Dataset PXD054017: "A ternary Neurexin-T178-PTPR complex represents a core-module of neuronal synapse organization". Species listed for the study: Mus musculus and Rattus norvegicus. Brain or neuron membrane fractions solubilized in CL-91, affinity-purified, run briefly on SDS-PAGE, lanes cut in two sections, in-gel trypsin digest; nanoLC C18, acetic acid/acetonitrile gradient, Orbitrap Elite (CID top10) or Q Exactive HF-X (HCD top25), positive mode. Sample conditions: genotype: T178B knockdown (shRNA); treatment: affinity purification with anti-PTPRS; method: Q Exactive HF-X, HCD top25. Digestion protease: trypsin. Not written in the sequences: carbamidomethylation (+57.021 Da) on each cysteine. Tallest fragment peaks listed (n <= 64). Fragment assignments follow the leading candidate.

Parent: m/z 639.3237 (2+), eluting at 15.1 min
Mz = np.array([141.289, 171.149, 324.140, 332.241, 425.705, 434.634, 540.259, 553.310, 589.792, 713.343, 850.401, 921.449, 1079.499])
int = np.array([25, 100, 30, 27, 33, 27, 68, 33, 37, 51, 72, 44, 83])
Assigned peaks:
a2	171.149
y6²⁺	425.705
y9²⁺	540.259
y4	553.310
y10²⁺	589.792
y5	713.343
y6	850.401
y7	921.449
y9	1079.499
Proposed peptide: VVSAAHCYKSR (prob. 99%)
Modified residues: only the fixed ones
Chemical formula: C54H88N18O16S
Calculated monoisotopic mass: 1276.6346 Da
Mass error: -1.4 ppm
Matched intensity: 83%
Cleavages seen: 6 of 10
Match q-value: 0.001
Precursor neutral mass: 1276.633 Da
Peptide ends: one end was not made by the enzyme